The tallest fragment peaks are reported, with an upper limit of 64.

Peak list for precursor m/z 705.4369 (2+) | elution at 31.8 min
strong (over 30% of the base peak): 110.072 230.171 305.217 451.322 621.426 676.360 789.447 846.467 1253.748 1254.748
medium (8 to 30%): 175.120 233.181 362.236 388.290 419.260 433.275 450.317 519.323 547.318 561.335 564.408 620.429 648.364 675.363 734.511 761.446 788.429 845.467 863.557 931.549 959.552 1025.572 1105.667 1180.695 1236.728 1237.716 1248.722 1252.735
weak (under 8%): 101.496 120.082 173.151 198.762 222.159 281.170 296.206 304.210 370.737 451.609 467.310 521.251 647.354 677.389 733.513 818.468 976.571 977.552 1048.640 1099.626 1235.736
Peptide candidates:
1. (tmtpro)-GGQELGLK(tmtpro) | 99%
Modified residues: a TMTpro tag on the N-terminus and a TMTpro tag on K8
Theoretical neutral mass: 1408.8535 Da
Precursor error: +4.1 ppm
Matched intensity: 48%
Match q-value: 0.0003
Protein: Leucine carboxyl methyltransferase 1 (Lcmt1, A2RTH5)
Location: 321-328
Observed mass: 1408.859 Da
Identified fragments: intact tag 305.22 | b(1) 362.24 | b(2) 419.26 | y(1) 451.32 | a(3) 519.32 | b(3) 547.32 | y(2) 564.41 | y(3) 621.43 | a(4) 648.36 | b(4) 676.36 | y(4) 734.51 | a(5) 761.45 | b(5) 789.45 | a(6) 818.47 | b(6) 846.47 | y(5) 863.56 | b(7) 959.55 | y(7) 1048.64

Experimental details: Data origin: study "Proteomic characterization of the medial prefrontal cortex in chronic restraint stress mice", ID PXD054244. Sample origin: Mus musculus. Conditions of this sample: material: medial prefrontal cortex. Proteolysis was carried out with trypsin. Acquisition was done on Orbitrap Fusion Lumos.